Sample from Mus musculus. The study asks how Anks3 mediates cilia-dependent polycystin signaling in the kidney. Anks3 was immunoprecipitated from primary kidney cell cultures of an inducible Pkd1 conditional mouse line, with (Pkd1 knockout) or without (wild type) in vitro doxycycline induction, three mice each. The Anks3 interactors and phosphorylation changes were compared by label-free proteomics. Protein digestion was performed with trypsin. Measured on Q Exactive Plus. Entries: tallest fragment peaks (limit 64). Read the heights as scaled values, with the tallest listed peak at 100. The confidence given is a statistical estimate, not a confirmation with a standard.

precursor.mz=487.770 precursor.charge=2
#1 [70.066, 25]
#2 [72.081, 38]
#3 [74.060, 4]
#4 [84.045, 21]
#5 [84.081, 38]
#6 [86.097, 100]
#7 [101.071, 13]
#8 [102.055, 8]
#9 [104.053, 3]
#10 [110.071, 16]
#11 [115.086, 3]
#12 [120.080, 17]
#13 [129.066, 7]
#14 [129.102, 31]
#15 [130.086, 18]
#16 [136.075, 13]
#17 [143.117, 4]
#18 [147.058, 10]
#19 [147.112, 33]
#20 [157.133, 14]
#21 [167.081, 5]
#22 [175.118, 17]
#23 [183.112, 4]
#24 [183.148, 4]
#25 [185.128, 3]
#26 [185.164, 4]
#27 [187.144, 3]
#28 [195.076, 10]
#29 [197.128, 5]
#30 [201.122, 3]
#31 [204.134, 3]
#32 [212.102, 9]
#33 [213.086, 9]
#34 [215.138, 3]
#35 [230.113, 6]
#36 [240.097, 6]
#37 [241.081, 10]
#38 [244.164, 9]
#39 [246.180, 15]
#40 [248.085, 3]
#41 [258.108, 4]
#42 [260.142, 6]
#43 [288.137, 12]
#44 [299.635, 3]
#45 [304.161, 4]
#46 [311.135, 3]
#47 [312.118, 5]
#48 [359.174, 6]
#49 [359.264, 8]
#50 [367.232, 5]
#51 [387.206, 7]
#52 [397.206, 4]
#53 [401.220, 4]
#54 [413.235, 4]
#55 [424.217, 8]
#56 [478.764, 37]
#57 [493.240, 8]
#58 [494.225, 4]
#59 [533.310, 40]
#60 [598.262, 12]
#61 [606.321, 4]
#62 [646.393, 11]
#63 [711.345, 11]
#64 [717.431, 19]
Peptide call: QEAIC(+71.04)LVK 90%
Chemical formula: C42H75N11O13S
Calculated monoisotopic mass: 973.5267 Da
Share of listed intensity explained: 70%
Cleavages seen: 6 of 7
Protein match: Protein Shroom2 (Shroom2, A2ALU4)
Residues: 87-94
Observed mass: 973.525 Da
Peaks accounted for: 147.112 = y1; 246.180 = y2; 359.264 = y3; 533.310 = y4; 646.393 = y5; 717.431 = y6; 258.108 = b2; 129.102 = y1-H2O; 130.086 = y1-NH3; 240.097 = b2-H2O; 241.081 = b2-NH3; 311.135 = b3-H2O; 312.118 = b3-NH3; 424.217 = b4-H2O; 598.262 = b5-H2O; 711.345 = b6-H2O; 101.071 = a1; 230.113 = a2; 478.764 = prec-H2O++; 157.133 = int(AI-CO); 185.128 = int(AI); 260.142 = int(IC(+71.04)-CO); 288.137 = int(IC(+71.04)); 359.174 = int(AIC(+71.04)); 387.206 = int(C(+71.04)LV); 401.220 = int(IC(+71.04)L); 72.081 = imm. V; 84.045 = imm. E-H2O; 84.081 = imm. K-NH3; 86.097 = imm. L/I; 102.055 = imm. E